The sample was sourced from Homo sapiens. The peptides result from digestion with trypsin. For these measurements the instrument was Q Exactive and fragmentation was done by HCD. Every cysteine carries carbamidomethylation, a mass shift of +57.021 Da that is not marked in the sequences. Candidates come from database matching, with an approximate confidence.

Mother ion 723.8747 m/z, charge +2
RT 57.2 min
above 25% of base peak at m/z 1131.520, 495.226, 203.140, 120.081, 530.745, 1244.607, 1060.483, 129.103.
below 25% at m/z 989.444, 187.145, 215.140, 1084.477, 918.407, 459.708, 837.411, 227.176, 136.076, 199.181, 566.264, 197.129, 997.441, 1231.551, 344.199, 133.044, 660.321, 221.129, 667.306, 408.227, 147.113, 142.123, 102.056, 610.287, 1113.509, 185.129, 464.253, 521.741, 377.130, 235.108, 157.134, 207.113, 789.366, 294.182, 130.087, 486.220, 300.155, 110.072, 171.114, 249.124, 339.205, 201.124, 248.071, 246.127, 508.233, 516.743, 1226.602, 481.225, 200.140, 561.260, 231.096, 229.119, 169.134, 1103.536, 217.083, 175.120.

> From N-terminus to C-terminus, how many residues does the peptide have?
14 residues.

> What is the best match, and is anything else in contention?
KSESEVEEAAAIIA
P(correct): 0.99
Lower-ranked matches: n/a

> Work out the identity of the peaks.
102.056 imm E, 185.129 y2-H2O, 199.181 int II-CO, 201.124 int EV-CO, 203.140 y2, 217.083 int SE, 227.176 int II, 229.119 int EV, 459.708 b8++, 486.220 b9-H2O++, 495.226 b9++, 521.741 b10-H2O++, 530.745 b10++, 566.264 b11++, 660.321 b6, 789.366 b7, 918.407 b8, 989.444 b9, 1060.483 b10, 1113.509 b11-H2O, 1131.520 b11, 1226.602 b12-H2O, 1244.607 b12

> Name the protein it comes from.
Drebrin (DBN1, Q16643), residues 271 to 284.

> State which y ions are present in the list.
y2.

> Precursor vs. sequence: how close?
From the calculated m/z, 723.8698, an error of +6.8 ppm follows.

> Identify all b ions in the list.
b6, b7, b8, b9, b10, b11 and b12.